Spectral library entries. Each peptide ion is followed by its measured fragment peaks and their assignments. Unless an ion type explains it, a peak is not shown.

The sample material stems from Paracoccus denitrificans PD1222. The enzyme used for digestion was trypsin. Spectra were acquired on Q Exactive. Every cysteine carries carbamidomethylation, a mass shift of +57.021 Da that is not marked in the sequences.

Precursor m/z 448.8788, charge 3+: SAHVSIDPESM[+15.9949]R
- pic 102.056 / 12.3 = Imm-E
- pic 104.053 / 94.1 = Imm-M
- pic 110.072 / 100.0 = Imm-H
- pic 112.087 / 16.2 = Imm-R-NH3
- pic 175.119 / 53.7 = y1
- pic 296.135 / 50.5 = b3
- pic 309.139 / 15.7 = y5-H2O²⁺
- pic 318.144 / 61.4 = y5²⁺
- pic 345.188 / 29.4 = y3-CH4SO
- pic 395.203 / 32.9 = b4
- pic 409.185 / 30.8 = y3
- pic 464.225 / 19.0 = b5-H2O
- pic 474.231 / 18.3 = y4-CH4SO
- pic 482.236 / 31.2 = b5
- pic 538.228 / 19.0 = y4
- pic 571.283 / 45.5 = y5-CH4SO
- pic 577.308 / 15.3 = b6-H2O
- pic 635.280 / 25.6 = y5
Assignment confidence: 99%

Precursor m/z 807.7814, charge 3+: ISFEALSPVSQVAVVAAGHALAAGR
- pic 169.134 / 33.3 = PV-CO internal
- pic 171.113 / 28.6 = VA internal
- pic 173.130 / 15.1 = a2
- pic 175.120 / 43.6 = y1
- pic 185.129 / 9.2 = AL internal
- pic 197.129 / 43.4 = PV internal
- pic 201.088 / 17.2 = EA internal
- pic 201.123 / 29.8 = b2
- pic 207.114 / 17.6 = SF-CO internal
- pic 216.098 / 32.0 = SQ internal
- pic 235.108 / 38.5 = SF internal
- pic 249.125 / 10.8 = FE-CO internal
- pic 277.118 / 18.3 = FE internal
- pic 284.161 / 40.6 = SPV internal
- pic 303.176 / 11.4 = y3
- pic 314.173 / 10.3 = EAL internal
- pic 330.183 / 16.7 = b3-H2O
- pic 348.156 / 54.8 = FEA internal
- pic 364.150 / 32.0 = SFE internal
- pic 374.214 / 11.5 = y4
- pic 435.189 / 53.4 = SFEA internal
- pic 487.297 / 9.9 = y5
- pic 511.287 / 10.2 = PVSQV internal
- pic 520.277 / 14.5 = a5
- pic 530.263 / 10.0 = b5-H2O
- pic 548.273 / 42.0 = b5
- pic 582.324 / 19.9 = y13²⁺
- pic 752.417 / 49.2 = y8
- pic 823.449 / 53.7 = y9
- pic 837.475 / 84.6 = y18²⁺
- pic 880.995 / 40.3 = y19²⁺
- pic 894.495 / 97.8 = y10
- pic 993.565 / 73.3 = y11
- pic 1092.637 / 39.6 = y12
- pic 1163.667 / 100.0 = y13
- pic 1262.740 / 34.7 = y14
Assignment confidence: 99%

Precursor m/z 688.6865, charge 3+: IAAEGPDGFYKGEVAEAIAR
- pic 143.082 / 8.9 = AA internal
- pic 155.081 / 5.8 = GP internal
- pic 157.134 / 73.5 = a2
- pic 171.113 / 4.4 = VA internal
- pic 173.093 / 17.3 = AE-CO internal
- pic 175.119 / 31.3 = y1
- pic 185.129 / 100.0 = b2
- pic 201.087 / 15.6 = AE internal
- pic 246.156 / 4.4 = y2
- pic 256.167 / 28.0 = b3
- pic 258.108 / 5.0 = AEG internal
- pic 270.109 / 7.1 = GPD internal
- pic 272.126 / 4.6 = AAE internal
- pic 327.129 / 4.8 = GPDG internal
- pic 329.149 / 4.5 = AAEG internal
- pic 414.238 / 4.8 = KGEV internal
- pic 430.280 / 23.8 = y4
- pic 559.320 / 9.6 = y5
- pic 630.360 / 23.3 = y6
- pic 705.876 / 22.6 = y13²⁺
- pic 729.428 / 9.1 = y7
- pic 811.909 / 34.1 = y15²⁺
- pic 840.424 / 85.1 = y16²⁺
- pic 858.462 / 6.2 = y8
- pic 895.941 / 8.3 = y17-H2O²⁺
- pic 904.944 / 6.6 = y17²⁺
- pic 915.494 / 54.7 = y9
- pic 940.463 / 58.2 = y18²⁺
- pic 975.977 / 29.2 = y19²⁺
- pic 976.479 / 53.5 = y19²⁺ M+1
- pic 1043.589 / 22.4 = y10
- pic 1206.656 / 19.9 = y11
Assignment confidence: 99%

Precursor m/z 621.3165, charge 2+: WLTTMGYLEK
- pic 86.097 / 23.3 = Imm-L/I
- pic 104.053 / 2.9 = Imm-M
- pic 129.103 / 8.3 = y1-H2O
- pic 130.086 / 7.3 = y1-NH3
- pic 136.076 / 5.4 = Imm-Y
- pic 147.113 / 14.3 = y1
- pic 159.092 / 68.3 = Imm-W
- pic 215.139 / 2.9 = LT internal
- pic 258.147 / 7.7 = y2-H2O
- pic 272.176 / 100.0 = a2
- pic 276.156 / 10.3 = y2
- pic 300.171 / 19.8 = b2
- pic 334.177 / 3.0 = GYL internal
- pic 352.132 / 3.6 = MGY internal
- pic 389.240 / 15.1 = y3
- pic 401.219 / 4.5 = b3
- pic 552.301 / 4.8 = y4
- pic 609.325 / 18.1 = y5
- pic 740.366 / 13.1 = y6
- pic 841.412 / 16.1 = y7
- pic 924.452 / 3.3 = y8-H2O
- pic 942.461 / 59.2 = y8
- pic 1037.535 / 2.6 = y9-H2O
- pic 1055.545 / 13.6 = y9
Assignment confidence: 99%